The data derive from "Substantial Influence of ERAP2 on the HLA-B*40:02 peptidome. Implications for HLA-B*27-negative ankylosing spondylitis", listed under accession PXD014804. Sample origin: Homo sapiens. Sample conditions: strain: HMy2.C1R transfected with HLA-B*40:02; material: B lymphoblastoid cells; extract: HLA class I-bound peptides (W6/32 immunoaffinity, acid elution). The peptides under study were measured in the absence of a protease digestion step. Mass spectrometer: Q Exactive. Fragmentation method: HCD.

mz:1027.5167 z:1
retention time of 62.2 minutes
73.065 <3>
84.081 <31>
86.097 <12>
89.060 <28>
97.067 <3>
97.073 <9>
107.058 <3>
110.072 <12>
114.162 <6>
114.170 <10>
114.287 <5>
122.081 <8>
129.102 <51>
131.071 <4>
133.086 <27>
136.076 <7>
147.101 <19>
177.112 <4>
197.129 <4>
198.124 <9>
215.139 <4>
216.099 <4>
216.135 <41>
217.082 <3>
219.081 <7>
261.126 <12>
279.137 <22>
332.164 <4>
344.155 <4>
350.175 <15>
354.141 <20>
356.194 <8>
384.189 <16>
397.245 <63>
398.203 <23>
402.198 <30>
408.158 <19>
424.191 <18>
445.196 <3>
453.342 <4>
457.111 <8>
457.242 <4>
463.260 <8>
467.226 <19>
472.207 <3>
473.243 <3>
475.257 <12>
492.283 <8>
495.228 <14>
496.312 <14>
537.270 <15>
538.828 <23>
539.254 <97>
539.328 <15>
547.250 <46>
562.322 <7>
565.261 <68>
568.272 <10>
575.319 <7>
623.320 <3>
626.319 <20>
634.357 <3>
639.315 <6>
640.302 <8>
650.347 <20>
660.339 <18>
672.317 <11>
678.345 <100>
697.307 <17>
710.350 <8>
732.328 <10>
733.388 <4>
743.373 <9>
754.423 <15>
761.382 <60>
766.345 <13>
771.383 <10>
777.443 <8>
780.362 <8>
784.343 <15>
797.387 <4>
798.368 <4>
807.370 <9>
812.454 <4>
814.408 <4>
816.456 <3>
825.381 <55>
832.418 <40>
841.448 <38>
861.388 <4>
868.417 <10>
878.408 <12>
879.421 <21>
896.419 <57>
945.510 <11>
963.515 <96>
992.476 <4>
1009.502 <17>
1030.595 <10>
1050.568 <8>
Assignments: 350.175 y3, 463.260 y4, 626.319 y5, 754.423 y6, 841.448 y7, 402.198 b4, 565.261 b5, 678.345 b6, 825.381 b7, 896.419 b8, 332.164 y3-H2O, 562.322 y5-CH4SO, 384.189 b4-H2O, 547.250 b5-H2O, 660.339 b6-H2O, 761.382 b7-CH4SO, 807.370 b7-H2O, 832.418 b8-CH4SO, 878.408 b8-H2O, 537.270 a5, 650.347 a6, 797.387 a7, 868.417 a8, 963.515 p-CH4SO, 1009.502 p-H2O, 424.191 internal YLM[Oxidation], 492.283 internal SKYL, 495.228 internal YLM[Oxidation]A, 84.081 K-NH3 immonium, 86.097 L/I immonium, 136.076 Y immonium
Putative peptide: GESKYLM[Oxidation]AL 0.99
PTMs: oxidation on M7 | Molecular formula: C45H74N10O15S | Monoisotopic mass: 1026.5056 Da | Protein: Methionine aminopeptidase 2 (METAP2, P50579) | Organism: Homo sapiens | Measured neutral mass: 1026.509 Da | Residues whose order the peaks leave open: G1-E2